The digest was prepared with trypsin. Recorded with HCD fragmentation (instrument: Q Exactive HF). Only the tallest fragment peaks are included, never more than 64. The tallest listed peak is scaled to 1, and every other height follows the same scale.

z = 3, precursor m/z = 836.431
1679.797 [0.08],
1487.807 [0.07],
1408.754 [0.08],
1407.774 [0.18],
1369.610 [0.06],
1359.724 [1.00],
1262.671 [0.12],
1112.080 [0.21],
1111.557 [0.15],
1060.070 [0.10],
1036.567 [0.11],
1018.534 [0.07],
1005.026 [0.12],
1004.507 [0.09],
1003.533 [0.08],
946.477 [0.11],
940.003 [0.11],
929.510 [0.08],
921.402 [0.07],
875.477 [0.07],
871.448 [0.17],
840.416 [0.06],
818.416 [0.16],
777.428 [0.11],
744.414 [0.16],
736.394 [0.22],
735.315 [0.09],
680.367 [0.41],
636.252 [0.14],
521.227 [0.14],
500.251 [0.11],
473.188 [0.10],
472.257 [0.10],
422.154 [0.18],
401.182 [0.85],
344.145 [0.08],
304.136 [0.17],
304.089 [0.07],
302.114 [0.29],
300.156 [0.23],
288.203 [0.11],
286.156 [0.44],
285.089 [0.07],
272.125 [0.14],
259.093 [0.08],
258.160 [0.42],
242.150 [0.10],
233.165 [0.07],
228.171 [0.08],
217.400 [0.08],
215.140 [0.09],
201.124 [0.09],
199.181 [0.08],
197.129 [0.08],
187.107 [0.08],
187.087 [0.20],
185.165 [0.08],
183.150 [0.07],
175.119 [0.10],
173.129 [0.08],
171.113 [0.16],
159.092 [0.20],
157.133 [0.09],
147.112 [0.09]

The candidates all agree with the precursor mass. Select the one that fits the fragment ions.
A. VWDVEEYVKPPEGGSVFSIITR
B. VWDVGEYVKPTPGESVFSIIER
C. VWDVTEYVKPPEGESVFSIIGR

Pick A, VWDVEEYVKPPEGGSVFSIITR. Matches among the b and y ions: 15 for A, 6 for B and 6 for C.

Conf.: 0.99
Peak annotations: 1359.724 y13, 401.182 b3, 286.156 b2, 258.160 a2, 680.367 y13^2, 302.114 int. WD, 159.092 W immonium, 422.154 int. EEY, 744.414 y14^2, 1111.557 y20^2, 521.227 int. VEEY, 1262.671 y12, 500.251 b4, 1036.567 y10, 940.003 y17^2, 472.257 a4, 473.188 int. DVEE, 175.119 y1, 1004.507 y18^2, 215.140 int. IT, 201.124 int. SI, 173.129 int. SI-CO, 259.093 int. EE, 197.129 int. IT-H2O, 344.145 int. DVE, 187.107 int. SV, 228.171 int. VK, 1487.807 y14, 921.402 b7, 875.477 y16^2